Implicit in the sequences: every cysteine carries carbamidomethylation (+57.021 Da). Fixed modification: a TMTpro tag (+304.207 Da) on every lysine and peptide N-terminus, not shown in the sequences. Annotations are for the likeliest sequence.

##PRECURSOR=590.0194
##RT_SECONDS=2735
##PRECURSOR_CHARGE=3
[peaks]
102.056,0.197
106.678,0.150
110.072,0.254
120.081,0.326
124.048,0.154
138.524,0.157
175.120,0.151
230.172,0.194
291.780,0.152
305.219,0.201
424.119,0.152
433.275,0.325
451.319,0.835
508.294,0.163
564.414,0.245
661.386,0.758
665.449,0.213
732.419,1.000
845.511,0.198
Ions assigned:
b4+	732.419
y1+	451.319
b3+	661.386
b1+	433.275
y2+	564.414
y3+	665.449
b5+	845.511
imm(E)	102.056
Suggested sequence: QLDAIEETIK
Probability correct: 0.99
Modified residues: only the fixed ones; Chemical formula: C66[13C]14H136N14[15N]4O25; Precursor error: +5.0 ppm; Matched intensity: 65%; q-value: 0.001; Source protein: Utrophin (Utrn, E9Q6R7); Protein positions: 806-815; Species: Mus musculus; Precursor neutral mass: 1767.036 Da

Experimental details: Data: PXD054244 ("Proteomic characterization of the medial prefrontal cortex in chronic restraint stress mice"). Source organism: Mus musculus. Digestion enzyme: trypsin. Note that the instrument was Orbitrap Fusion Lumos.